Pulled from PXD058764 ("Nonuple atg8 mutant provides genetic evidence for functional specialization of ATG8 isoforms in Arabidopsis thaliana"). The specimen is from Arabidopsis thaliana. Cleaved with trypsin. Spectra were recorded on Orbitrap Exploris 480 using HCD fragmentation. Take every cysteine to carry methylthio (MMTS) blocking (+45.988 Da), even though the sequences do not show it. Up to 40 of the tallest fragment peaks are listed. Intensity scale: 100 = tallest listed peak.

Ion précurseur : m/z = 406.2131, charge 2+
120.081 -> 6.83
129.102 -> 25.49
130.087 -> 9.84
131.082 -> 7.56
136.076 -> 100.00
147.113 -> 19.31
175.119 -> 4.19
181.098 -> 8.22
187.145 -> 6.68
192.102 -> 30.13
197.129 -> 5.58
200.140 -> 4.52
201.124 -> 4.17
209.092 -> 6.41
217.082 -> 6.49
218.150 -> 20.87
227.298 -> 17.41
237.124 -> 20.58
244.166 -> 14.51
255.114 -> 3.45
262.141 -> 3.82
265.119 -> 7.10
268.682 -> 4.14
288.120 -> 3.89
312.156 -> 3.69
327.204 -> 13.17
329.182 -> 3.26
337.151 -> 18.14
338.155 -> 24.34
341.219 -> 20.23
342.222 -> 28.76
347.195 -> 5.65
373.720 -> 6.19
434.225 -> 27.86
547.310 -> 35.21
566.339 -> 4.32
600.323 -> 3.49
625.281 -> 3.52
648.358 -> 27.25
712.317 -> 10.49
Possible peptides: {"YTISEAK": "99%"}
Chemical formula: C36H58N8O13
Theoretical neutral mass: 810.4123 Da
Share of listed intensity explained: 56%
Measured neutral mass: 810.412 Da
Annotated peaks:
129.102	y1-18
130.087	y1-17
136.076	imm(Y)
147.113	y1
200.140	y2-18
201.124	y2-17
217.082	SE internal
218.150	y2
237.124	a2
265.119	b2
288.120	SEA internal
329.182	y3-18
347.195	y3
434.225	y4
547.310	y5
648.358	y6